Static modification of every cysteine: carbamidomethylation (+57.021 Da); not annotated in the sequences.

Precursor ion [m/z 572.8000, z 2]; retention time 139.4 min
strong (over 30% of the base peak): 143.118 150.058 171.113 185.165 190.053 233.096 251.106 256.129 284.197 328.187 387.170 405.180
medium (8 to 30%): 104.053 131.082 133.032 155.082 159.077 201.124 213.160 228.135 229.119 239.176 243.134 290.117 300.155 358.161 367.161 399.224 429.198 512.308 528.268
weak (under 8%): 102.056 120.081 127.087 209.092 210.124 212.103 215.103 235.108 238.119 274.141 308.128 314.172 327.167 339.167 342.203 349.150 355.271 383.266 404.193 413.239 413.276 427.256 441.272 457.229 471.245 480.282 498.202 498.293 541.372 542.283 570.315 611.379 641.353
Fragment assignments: 150.06: y1 | 251.11: y2 | 308.13: y3 | 405.18: y4 | 171.11: b2 | 284.20: b3 | 383.27: b4 | 498.29: b5 | 611.38: b6 | 233.10: y2-H2O | 290.12: y3-H2O | 387.17: y4-H2O | 480.28: b5-H2O | 143.12: a2 | 355.27: a4 | 127.09: int. PG-CO | 131.08: int. GT-CO | 155.08: int. PG | 159.08: int. GT | 185.17: int. VL-CO | 201.12: int. DL-CO | 213.16: int. VL | 215.10: int. VD | 229.12: int. DL | 238.12: int. PGT-H2O | 243.13: int. LE | 256.13: int. PGT | 328.19: int. LVD | 358.16: int. DLE | 427.26: int. VLVD | 441.27: int. LVDL | 457.23: int. VDLE | 102.06: immonium E | 104.05: immonium M
Suggested sequence: AVLVDLEPGTM
Est. probability: 99%
Formula: C50H85N11O17S
Calculated mass: 1143.5846 Da
Intensity explained: 78%
Bond coverage: 9 of 10
Measured neutral mass: 1143.585 Da
Specificity: one end was not made by the enzyme
Order not shown by the fragments: A1-V2

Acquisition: Sample organism: Homo sapiens. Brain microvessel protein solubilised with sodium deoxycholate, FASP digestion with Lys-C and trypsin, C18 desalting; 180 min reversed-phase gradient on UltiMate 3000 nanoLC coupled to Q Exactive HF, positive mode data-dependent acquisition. Conditions of this sample: material: brain microvessels; extract: tryptic peptides (FASP). The digest was prepared with trypsin. Precursors were fragmented using HCD; instrument: Q Exactive HF.